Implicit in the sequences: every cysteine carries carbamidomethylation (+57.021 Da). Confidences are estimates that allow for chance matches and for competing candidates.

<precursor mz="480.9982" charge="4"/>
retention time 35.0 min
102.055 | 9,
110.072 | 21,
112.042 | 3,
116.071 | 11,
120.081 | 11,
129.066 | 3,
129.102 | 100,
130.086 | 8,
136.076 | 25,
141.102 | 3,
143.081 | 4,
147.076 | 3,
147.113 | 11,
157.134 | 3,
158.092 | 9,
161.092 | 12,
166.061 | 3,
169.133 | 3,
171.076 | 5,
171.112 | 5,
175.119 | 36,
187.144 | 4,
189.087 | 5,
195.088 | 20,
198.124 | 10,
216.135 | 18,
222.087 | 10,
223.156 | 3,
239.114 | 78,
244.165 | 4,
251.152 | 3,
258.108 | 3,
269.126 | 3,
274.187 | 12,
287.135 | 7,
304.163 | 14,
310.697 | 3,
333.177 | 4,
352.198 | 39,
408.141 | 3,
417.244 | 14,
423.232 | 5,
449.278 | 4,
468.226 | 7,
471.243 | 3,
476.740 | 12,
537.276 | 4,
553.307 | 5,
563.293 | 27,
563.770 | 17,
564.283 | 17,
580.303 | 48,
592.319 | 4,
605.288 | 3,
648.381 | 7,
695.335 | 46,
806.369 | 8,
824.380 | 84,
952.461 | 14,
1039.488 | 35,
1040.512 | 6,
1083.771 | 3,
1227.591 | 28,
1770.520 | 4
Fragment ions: 102.055 = imm. E; 110.072 = imm. H; 129.066 = internal AG; 136.076 = imm. Y; 158.092 = y1-17; 161.092 = internal TS-28; 171.076 = internal TS-18; 175.119 = y1; 189.087 = internal TS; 198.124 = internal SK-18; 216.135 = internal SK; 223.156 = internal HI-28; 239.114 = b2; 251.152 = internal HI; 287.135 = y2-17; 304.163 = y2; 352.198 = b3; 408.141 = internal EDY; 417.244 = y3; 423.232 = b4; 468.226 = y7-17(2+); 476.740 = y7(2+); 563.293 = b6-18; 563.770 = y9(2+); 580.303 = y4; 605.288 = y10-18(2+); 695.335 = y5; 806.369 = y6-18; 824.380 = y6; 952.461 = y7; 1039.488 = y8; 1227.591 = y10
Interpretation: THIAGTITSSKEDYLER 0.99
Mods: none
Formula: C82H133N23O30
Share of listed intensity explained: 69%
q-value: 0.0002
Residues the ladder does not order: T1-H2, G5-I7

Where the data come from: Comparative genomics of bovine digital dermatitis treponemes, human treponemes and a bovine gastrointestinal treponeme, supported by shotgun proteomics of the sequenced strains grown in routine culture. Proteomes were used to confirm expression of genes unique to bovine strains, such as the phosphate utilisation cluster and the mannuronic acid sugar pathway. Sample details: organism: Treponema pedis; material: cell pellet. Protein cleavage by trypsin. Instrument for these spectra: Q Exactive.